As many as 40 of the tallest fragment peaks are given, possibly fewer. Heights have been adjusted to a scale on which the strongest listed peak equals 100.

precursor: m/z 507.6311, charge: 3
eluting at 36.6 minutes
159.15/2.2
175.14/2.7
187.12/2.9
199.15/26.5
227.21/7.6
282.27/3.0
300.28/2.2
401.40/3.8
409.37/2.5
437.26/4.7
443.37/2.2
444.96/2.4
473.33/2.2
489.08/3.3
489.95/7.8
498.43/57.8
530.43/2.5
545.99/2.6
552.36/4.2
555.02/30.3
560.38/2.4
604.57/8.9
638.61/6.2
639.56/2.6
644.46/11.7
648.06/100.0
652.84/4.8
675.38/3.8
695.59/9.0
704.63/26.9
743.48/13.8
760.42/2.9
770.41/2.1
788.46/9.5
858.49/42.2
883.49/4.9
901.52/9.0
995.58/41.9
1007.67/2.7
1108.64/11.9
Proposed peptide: LLSVIHDVNELIR
Certainty: 99%
Competing matches: n/a
PTMs: none | Mass error: -0.5 ppm | Intensity explained: 82% | Cleavages seen: 11 of 12 | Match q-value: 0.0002 | Precursor neutral mass: 1519.871 Da
Ions assigned:
648.06 y(11)^2
498.43 y(8)^2
858.49 y(7)
995.58 y(8)
555.02 y(9)^2
704.63 y(12)^2
199.15 a(2)
743.48 y(6)
1108.64 y(9)
644.46 y(5)
695.59 y(12)-H2O^2
604.57 y(10)^2
227.21 b(2)
401.40 y(3)
760.42 b(7)-H2O
175.14 y(1)
545.99 y(9)-H2O^2
530.43 y(4)

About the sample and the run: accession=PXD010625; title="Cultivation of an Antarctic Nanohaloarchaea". Recorded for this sample: run type: fraction series; organism: Candidatus Nanohaloarchaeum antarcticus with Halorubrum lacusprofundi (enrichment co-culture); material: cells (whole cell protein extract); extract: SDS-PAGE gel slice, in-gel trypsin digest; fraction: gel slice 95-175 kDa. Protease used: trypsin. Acquired on Orbitrap Fusion Lumos. Low-resolution MS/MS; allow 0.5 m/z on fragment masses.